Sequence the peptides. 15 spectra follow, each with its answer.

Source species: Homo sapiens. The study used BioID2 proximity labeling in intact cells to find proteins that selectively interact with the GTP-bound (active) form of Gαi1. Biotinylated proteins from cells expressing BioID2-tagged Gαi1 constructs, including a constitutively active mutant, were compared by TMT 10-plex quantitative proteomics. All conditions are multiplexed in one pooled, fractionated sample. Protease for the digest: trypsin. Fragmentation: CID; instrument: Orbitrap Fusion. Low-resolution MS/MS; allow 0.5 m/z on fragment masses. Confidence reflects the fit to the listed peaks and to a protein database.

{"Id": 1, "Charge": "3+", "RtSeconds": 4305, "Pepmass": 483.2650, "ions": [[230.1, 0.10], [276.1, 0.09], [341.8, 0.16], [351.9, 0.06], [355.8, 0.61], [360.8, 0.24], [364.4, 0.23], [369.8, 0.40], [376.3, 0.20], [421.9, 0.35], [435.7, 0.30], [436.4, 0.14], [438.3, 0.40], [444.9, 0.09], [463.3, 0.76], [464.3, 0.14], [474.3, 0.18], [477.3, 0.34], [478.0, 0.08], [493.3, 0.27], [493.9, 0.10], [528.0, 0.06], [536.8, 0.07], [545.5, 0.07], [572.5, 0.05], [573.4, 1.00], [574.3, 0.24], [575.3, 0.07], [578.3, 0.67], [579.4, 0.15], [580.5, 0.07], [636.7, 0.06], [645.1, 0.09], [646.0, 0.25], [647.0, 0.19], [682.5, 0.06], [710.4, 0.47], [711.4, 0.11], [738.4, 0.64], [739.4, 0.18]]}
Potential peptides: {"(tmt)-LMVHC(cam)DSK(tmt)": "99%"}
Bonds covered: 6 of 7; Taxon: Homo sapiens; Observed mass: 1446.773 Da; Order not shown by the fragments: L1-M2
Fragment matches:
ion	m/z
b3	573.4
y2	463.3
y3	578.3
y4	738.4
b4++	355.8
b4	710.4
y4++	369.8
y5++	438.3
p-H2O+++	477.3
b5++	435.7
b6++	493.3
b3 M+1	574.3
y4-H2O++	360.8
y1	376.3
b2	474.3
y4 M+1	739.4
y3 M+1	579.4
y2 M+1	464.3
b4 M+1	711.4
a3	545.5
b7++	536.8
b7-H2O++	528.0

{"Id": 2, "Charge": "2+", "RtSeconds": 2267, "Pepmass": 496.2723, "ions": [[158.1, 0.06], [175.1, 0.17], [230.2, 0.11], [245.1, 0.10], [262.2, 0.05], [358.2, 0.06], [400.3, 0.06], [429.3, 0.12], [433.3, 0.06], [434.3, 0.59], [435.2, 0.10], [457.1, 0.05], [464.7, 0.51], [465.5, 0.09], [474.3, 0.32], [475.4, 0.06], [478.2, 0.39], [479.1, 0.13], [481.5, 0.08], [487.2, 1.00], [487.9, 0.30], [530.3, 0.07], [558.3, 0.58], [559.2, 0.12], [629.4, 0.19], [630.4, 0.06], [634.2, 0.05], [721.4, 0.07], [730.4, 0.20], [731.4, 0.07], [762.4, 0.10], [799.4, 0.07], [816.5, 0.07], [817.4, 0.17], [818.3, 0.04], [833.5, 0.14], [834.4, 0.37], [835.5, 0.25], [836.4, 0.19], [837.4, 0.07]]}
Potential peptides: {"(tmt)-GAAEATSR": "99%"}
Bonds covered: 6 of 7; Taxon: Homo sapiens; Observed mass: 990.530 Da; Order not shown by the fragments: G1-A2
Fragment matches:
ion	m/z
p-H2O++	487.2
y4	434.3
b4	558.3
b6	730.4
b5	629.4
y1	175.1
b7	817.4
b3	429.3
b4 M+1	559.2
y4 M+1	435.2
y2-NH3	245.1
b7-H2O	799.4
a4	530.3
b6 M+1	731.4
b5 M+1	630.4
y1-NH3	158.1
b2	358.2
y6	634.2
y2	262.2
b7 M+1	818.3

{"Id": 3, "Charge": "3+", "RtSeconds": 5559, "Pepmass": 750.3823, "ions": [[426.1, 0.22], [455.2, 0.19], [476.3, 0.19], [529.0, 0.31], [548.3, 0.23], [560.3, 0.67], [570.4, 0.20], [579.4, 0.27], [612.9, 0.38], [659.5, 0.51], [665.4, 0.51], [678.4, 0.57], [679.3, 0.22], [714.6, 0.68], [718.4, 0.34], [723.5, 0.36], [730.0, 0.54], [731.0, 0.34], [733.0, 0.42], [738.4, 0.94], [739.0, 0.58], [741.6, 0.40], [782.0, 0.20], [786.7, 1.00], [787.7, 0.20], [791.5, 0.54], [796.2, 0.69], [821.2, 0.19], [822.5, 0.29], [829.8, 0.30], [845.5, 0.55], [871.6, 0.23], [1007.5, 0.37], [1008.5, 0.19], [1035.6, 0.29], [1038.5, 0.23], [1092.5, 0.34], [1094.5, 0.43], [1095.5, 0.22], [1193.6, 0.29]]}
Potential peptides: {"(tmt)-LHLSTAGM(ox)TGDELSTSEVR": "90%"}
Bonds covered: 8 of 18; Taxon: Homo sapiens; Observed mass: 2248.125 Da; Order not shown by the fragments: L1-G7, T15-R19
Fragment matches:
ion	m/z
b13++	786.7
y6	678.4
y7	791.5
b12++	730.0
b11++	665.4
y10	1092.5
b8++	529.0
b14++	829.8
y9	1035.6
y11	1193.6
b9++	579.4
b15-H2O++	871.6
y6 M+1	679.3
b9-H2O++	570.4
b14-H2O++	821.2
b7++	455.2

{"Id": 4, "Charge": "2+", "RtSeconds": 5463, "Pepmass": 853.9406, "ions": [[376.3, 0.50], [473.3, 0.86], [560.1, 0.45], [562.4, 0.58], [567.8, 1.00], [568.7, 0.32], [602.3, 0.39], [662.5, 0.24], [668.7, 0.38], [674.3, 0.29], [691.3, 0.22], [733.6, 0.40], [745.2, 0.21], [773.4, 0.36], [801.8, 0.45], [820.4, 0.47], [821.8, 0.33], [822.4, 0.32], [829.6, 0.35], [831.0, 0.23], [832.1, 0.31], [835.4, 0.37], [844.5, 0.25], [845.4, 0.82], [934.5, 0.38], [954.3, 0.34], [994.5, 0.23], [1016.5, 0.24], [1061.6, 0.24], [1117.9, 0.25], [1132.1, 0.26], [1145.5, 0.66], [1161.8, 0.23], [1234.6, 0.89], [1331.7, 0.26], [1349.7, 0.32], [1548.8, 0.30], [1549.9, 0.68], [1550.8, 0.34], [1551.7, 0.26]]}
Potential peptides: {"(tmt)-QDSNVNEEWK(tmt)": "99%"}
Bonds covered: 8 of 9; Taxon: Homo sapiens; Observed mass: 1705.867 Da; Order not shown by the fragments: S3-N4
Fragment matches:
ion	m/z
y8	1234.6
b2	473.3
p-H2O++	845.4
b8	1145.5
y2	562.4
y1	376.3
y4	820.4
y5	934.5
b5	773.4
y9	1349.7
b4	674.3
b9 or y9-H2O	1331.7
b7 or y6-NH3	1016.5
y3	691.3

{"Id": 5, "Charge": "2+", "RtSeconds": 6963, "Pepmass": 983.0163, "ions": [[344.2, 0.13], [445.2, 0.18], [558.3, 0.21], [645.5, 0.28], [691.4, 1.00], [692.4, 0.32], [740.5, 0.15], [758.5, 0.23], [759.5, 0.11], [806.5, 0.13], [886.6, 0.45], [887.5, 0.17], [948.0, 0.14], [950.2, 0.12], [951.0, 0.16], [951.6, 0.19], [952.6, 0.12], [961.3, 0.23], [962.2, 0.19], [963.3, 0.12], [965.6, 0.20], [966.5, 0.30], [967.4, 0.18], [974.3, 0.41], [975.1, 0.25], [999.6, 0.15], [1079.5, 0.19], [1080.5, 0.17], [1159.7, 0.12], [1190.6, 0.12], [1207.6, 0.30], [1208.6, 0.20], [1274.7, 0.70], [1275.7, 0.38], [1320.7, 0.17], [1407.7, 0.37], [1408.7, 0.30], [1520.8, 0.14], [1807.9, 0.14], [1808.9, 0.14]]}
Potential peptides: {"(tmt)-NTLSIQLC(cam)DTSQSLR": "99%"}
Bonds covered: 9 of 14; Taxon: Homo sapiens; Observed mass: 1964.018 Da; Order not shown by the fragments: T10-R15
Fragment matches:
ion	m/z
y6	691.4
b9	1274.7
b6	886.6
p-H2O++	974.3
b9 M+1	1275.7
y12	1407.7
y6 M+1	692.4
y12 M+1	1408.7
y8	966.5
y10	1207.6
b4	645.5
b5	758.5
b3	558.3
y10 M+1	1208.6
y9	1079.5
y8 M+1	967.4
b2	445.2
y11	1320.7
b6 M+1	887.5
b7	999.6
b5-H2O	740.5
y13	1520.8
b1	344.2
y7	806.5
b8	1159.7
y10-NH3	1190.6
b5 M+1	759.5

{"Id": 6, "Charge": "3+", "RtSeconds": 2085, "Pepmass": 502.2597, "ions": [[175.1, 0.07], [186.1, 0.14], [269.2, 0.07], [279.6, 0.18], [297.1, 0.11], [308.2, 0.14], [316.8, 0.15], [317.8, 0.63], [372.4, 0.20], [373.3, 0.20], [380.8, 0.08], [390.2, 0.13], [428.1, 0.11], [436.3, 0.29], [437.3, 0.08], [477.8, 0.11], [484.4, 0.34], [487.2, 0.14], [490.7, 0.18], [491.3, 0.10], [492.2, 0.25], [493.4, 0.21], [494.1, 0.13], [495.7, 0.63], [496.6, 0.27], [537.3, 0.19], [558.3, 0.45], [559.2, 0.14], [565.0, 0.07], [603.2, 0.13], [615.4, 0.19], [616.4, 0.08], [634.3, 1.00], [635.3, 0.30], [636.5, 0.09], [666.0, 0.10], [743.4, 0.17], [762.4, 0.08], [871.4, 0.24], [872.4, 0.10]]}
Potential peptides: {"(tmt)-C(cam)PAGQQPPQHR": "99%"}
Bonds covered: 8 of 10; Taxon: Homo sapiens; Observed mass: 1503.757 Da; Order not shown by the fragments: P8-H10
Fragment matches:
ion	m/z
y5	634.3
y5++	317.8
b3 or y10++	558.3
b7++	484.4
y5 M+1	635.3
b6++	436.3
b6	871.4
b5++	372.4
y4	537.3
b4	615.4
b5	743.4
y8+++	316.8
b2	487.2
b1	390.2
b6 M+1	872.4
b10++	666.0
b4 M+1	616.4
y6	762.4
y4++	269.2
y1	175.1

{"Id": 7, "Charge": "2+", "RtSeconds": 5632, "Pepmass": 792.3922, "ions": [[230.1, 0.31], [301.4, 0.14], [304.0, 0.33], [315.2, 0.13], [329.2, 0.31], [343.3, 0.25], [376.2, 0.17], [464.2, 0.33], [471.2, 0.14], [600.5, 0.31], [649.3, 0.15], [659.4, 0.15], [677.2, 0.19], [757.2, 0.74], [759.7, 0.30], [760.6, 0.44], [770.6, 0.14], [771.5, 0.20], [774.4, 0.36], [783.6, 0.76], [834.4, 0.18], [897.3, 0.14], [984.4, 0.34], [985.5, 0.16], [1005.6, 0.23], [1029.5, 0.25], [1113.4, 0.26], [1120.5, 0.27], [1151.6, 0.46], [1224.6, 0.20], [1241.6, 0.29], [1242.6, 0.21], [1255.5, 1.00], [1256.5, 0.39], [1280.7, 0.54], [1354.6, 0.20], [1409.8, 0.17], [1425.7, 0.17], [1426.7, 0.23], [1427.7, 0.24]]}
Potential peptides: {"(tmt)-IQESFTSEEER": "99%"}
Bonds covered: 9 of 10; Taxon: Homo sapiens; Observed mass: 1582.770 Da; Order not shown by the fragments: S7-E8
Fragment matches:
ion	m/z
p-H2O++	783.6
b9	1280.7
b8	1151.6
y8	984.4
y2	304.0
b3	600.5
y10	1241.6
y9	1113.4
b1	343.3
b7-NH3	1005.6
y10 M+1	1242.6
y10-NH3	1224.6
b5	834.4
b10	1409.8
y8 M+1	985.5
y5	649.3
a4	659.4
b2	471.2
y7	897.3
a1	315.2

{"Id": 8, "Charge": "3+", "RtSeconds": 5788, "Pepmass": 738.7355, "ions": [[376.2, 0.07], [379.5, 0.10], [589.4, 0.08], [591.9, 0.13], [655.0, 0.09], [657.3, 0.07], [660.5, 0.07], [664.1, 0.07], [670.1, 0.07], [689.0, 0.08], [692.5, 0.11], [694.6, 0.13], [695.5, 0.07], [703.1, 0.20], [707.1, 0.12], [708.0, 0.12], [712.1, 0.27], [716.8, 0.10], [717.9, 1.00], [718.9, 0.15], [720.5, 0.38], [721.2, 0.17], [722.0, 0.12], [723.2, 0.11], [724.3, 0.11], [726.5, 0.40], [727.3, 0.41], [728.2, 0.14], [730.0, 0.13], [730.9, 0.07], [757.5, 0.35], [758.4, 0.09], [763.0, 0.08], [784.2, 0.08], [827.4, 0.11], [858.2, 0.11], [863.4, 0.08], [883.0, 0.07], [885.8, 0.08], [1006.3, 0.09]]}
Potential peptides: {"(tmt)-QPLASPC(cam)QASSTPGLNK(tmt)": "90%"}
Bonds covered: 6 of 16; Taxon: Homo sapiens; Observed mass: 2213.185 Da; Order not shown by the fragments: Q1-S5, P6-A9, S10-T12, G14-L15
Fragment matches:
ion	m/z
b5	726.5
b12-H2O++	720.5
y5	757.5
b9++	591.9
y5++	379.5
y5 M+1	758.4
b15++	863.4
b11-H2O++	670.1
y1	376.2
y4	660.5

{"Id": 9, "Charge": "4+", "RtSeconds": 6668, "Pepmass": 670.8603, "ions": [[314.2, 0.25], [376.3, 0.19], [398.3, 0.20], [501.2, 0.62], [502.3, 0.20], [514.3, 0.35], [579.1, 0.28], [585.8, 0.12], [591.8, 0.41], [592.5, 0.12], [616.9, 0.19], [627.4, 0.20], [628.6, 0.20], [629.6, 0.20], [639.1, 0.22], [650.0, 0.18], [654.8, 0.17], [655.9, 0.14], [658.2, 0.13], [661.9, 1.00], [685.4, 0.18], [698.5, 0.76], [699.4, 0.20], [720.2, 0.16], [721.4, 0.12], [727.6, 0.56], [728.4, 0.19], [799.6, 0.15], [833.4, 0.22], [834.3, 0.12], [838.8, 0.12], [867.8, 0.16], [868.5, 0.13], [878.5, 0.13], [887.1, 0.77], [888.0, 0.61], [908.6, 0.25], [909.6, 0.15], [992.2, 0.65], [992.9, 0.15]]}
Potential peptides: {"(tmt)-GQVLAPLPLHGVADHLGC(cam)DPQTR": "99%"}
Bonds covered: 8 of 22; Taxon: Homo sapiens; Observed mass: 2679.412 Da; Order not shown by the fragments: G1-V3, P6-L7, P8-D14, G17-D19, P20-R23
Fragment matches:
ion	m/z
y18+++	661.9
y16++	887.1
b5	698.5
y18++	992.2
y4	501.2
b19+++	727.6
y16+++	591.8
b3	514.3
b7	908.6
y7	833.4
b4	627.4
b5 M+1	699.4
y4 M+1	502.3
b2-NH3 or b6++	398.3
b7 M+1	909.6
b14++	799.6
b15++	868.5
y7 M+1	834.3

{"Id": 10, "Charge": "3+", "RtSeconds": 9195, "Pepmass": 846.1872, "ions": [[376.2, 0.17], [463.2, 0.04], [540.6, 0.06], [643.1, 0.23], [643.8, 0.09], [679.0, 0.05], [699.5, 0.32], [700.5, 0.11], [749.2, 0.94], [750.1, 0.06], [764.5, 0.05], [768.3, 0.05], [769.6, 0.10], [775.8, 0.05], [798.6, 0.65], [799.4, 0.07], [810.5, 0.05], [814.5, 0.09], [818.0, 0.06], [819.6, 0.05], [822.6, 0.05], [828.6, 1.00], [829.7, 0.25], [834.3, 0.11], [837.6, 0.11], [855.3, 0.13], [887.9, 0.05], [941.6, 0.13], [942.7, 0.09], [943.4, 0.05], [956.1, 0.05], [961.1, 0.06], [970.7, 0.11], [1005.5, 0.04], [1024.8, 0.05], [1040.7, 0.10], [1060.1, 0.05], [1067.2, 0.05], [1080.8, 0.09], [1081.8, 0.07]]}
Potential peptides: {"(tmt)-QALNLPDVFGLVVLPLELK(tmt)": "90%"}
Bonds covered: 9 of 18; Taxon: Homo sapiens; Observed mass: 2535.540 Da; Order not shown by the fragments: Q1-L5, P6-V8, F9-G10, P15-E17
Fragment matches:
ion	m/z
y5	828.6
b12++	749.2
b13++	798.6
b11++	699.5
y5 M+1	829.7
b10++	643.1
y1	376.2
y6	941.6
b14++	855.3
y7	1040.7
b5	769.6
b8	1080.8
y6 M+1	942.7
b8 M+1	1081.8
b17++	1024.8

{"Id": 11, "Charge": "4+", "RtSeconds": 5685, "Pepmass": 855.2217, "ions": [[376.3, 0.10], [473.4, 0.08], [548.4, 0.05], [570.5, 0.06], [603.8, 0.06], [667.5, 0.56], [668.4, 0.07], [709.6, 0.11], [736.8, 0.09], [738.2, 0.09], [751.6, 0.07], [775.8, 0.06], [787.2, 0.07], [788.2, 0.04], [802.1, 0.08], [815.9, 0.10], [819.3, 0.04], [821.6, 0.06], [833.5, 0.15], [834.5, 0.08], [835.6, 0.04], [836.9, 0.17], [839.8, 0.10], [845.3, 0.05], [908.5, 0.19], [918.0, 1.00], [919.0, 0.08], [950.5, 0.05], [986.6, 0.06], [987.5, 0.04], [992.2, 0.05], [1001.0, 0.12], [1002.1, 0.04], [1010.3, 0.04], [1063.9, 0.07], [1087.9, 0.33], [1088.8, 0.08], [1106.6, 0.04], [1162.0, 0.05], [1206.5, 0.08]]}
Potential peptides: {"(tmt)-GSSSWQTSRPPAQGASWPPQAK(tmt)PPPK(tmt)": "90%"}
Bonds covered: 7 of 25; Taxon: Homo sapiens; Observed mass: 3416.858 Da; Order not shown by the fragments: G1-R9, P10-A12, Q13-W17, P18-K22
Fragment matches:
ion	m/z
b22+++	918.0
y4	667.5
y9++	709.6
y1	376.3
b12++	736.8
y17+++	738.2
b9	1206.5
y2	473.4
y4 M+1	668.4
b9++	603.8
y3	570.5
y17++	1106.6

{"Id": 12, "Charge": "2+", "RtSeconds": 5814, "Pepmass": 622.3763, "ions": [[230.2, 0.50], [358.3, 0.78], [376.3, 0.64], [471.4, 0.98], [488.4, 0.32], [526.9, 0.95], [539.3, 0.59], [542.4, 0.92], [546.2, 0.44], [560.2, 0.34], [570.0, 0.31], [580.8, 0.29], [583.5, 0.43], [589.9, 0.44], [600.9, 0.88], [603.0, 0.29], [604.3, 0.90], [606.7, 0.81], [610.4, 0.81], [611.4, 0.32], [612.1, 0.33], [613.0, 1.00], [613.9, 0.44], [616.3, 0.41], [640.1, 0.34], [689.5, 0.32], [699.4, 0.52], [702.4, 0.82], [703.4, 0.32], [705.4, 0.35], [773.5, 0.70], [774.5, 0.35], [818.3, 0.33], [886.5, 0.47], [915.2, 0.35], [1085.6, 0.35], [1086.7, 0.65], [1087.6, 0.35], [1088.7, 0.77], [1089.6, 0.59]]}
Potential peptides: {"(tmt)-GALAYYK(tmt)": "99%"}
Bonds covered: 5 of 6; Taxon: Homo sapiens; Observed mass: 1242.738 Da; Order not shown by the fragments: G1-A2
Fragment matches:
ion	m/z
b3	471.4
b4	542.4
y3	702.4
b2	358.3
y4	773.5
y1	376.3
y2	539.3
y5	886.5
y4 M+1	774.5
b5	705.4
y3 M+1	703.4

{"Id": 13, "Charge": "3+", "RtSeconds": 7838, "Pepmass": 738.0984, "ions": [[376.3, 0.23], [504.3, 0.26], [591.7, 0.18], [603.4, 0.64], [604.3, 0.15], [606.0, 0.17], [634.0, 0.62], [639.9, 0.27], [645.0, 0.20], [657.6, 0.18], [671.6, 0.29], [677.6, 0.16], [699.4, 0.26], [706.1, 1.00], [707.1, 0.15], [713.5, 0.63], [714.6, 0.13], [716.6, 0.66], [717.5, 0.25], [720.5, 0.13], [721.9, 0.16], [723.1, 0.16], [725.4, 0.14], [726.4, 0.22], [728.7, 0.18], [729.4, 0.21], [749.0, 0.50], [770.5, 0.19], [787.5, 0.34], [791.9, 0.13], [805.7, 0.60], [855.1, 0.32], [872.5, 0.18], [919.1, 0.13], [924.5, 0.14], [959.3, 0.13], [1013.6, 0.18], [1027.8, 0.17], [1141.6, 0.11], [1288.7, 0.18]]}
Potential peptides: {"(tmt)-TVINIQDQFHAIVQK(tmt)": "99%"}
Bonds covered: 9 of 14; Taxon: Homo sapiens; Observed mass: 2211.273 Da; Order not shown by the fragments: T1-I5, Q6-D7
Fragment matches:
ion	m/z
y4	716.6
y3	603.4
b10++	713.5
b12++	805.7
b11++	749.0
y5	787.5
b13++	855.1
y2	504.3
y4 M+1	717.5
y1	376.3
b9++	645.0
b5	770.5
b7	1013.6
b9	1288.7
y10++	721.9
y3 M+1	604.3
y6	924.5
b14++	919.1
b8	1141.6

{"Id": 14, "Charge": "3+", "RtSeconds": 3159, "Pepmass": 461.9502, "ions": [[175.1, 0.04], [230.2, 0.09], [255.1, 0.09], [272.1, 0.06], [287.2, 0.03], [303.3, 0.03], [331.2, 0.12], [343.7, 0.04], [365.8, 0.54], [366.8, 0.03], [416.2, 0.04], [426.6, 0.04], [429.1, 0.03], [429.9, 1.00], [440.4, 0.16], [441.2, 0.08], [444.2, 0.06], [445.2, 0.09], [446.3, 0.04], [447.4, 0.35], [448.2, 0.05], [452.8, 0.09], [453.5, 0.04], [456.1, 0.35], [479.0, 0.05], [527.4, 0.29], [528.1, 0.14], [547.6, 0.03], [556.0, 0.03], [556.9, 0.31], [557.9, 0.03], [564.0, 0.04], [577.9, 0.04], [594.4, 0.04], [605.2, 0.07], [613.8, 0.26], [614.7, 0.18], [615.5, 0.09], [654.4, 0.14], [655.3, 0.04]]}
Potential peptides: {"(tmt)-TPPETK(tmt)PR": "99%"}
Bonds covered: 5 of 7; Taxon: Homo sapiens; Observed mass: 1382.829 Da; Order not shown by the fragments: P3-E4, T5-K6
Fragment matches:
ion	m/z
y4++	365.8
p-H2O+++	456.1
b6++	556.9
y7++	527.4
b4	654.4
b1	331.2
y2-NH3	255.1
y2	272.1
y6++	479.0
b4 M+1	655.3
y1	175.1
a1	303.3

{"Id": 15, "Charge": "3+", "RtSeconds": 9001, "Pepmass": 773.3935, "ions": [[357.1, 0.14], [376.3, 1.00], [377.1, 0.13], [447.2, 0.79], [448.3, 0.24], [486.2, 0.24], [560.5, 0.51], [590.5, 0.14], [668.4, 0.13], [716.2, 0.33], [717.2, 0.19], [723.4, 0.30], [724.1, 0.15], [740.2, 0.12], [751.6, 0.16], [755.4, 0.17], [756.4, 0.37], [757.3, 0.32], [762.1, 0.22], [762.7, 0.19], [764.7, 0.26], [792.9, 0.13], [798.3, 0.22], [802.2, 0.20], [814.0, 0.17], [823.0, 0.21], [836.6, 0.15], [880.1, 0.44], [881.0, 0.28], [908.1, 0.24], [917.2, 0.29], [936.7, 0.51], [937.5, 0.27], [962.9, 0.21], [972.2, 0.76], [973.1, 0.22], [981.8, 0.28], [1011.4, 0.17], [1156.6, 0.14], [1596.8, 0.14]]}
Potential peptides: {"(ac)-ANEEDDPVVQEIDVYLAK(tmt)": "99%"}
Bonds covered: 9 of 17; Taxon: Homo sapiens; Observed mass: 2317.159 Da; Order not shown by the fragments: A1-E3, P7-V9, E11-V14
Fragment matches:
ion	m/z
y1	376.3
y2	447.2
b17++	972.2
y3	560.5
b16++	936.7
b15++	880.1
b6	716.2
y4	723.4
y14++	917.2
y15++	981.8
y14-H2O++	908.1
y2 M+1	448.3
b4	486.2
b14++	798.3
b17-H2O++	962.9
y12++	802.2
b6 M+1	717.2
b9	1011.4
b3	357.1
y8++	590.5
y1 M+1	377.1
y12-H2O++	792.9